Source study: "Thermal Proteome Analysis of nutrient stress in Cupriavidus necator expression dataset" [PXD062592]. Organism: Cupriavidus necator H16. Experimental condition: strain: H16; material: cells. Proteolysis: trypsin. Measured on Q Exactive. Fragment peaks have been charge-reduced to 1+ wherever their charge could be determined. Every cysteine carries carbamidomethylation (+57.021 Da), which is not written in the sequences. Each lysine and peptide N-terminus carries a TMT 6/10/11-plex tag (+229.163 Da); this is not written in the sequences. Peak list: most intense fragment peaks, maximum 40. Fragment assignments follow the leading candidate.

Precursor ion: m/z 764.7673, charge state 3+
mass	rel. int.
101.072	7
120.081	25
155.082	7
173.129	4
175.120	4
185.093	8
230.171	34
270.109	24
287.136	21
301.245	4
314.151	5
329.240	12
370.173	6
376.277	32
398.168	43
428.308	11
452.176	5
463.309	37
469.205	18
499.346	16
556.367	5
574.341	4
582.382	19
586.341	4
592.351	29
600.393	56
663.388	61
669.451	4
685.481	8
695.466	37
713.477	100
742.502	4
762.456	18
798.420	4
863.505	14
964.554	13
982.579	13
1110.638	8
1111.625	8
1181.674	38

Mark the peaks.
y1 +K (376.277) | y2 +S (463.309) | y3 +E (592.351) | y4 +A (663.388) | y5 +V (762.456) | y6 +T (863.505) | y7 +T (964.554) | y8 +F (1111.625) | b1 +V (329.240) | b2 +V (428.308) | b3 +A (499.346) | b4 +T (600.393) | b5 +I (713.477) | b8 +PGD (982.579) | b9 +Q (1110.638) | b10 +A (1181.674) | y3-H2O (574.341) | b4-H2O (582.382) | b5-H2O (695.466) | a1 (301.245) | a5 (685.481) | PG internal (155.082) | PGD internal (270.109) | PGDQ internal (398.168) | PGDQA internal (469.205) | Q immonium (101.072) | F immonium (120.081) | intact tag (230.171)

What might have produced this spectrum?
VVATIPGDQAFTTVAESK, secure

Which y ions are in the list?
y1, y2, y3, y4, y5, y6, y7 and y8.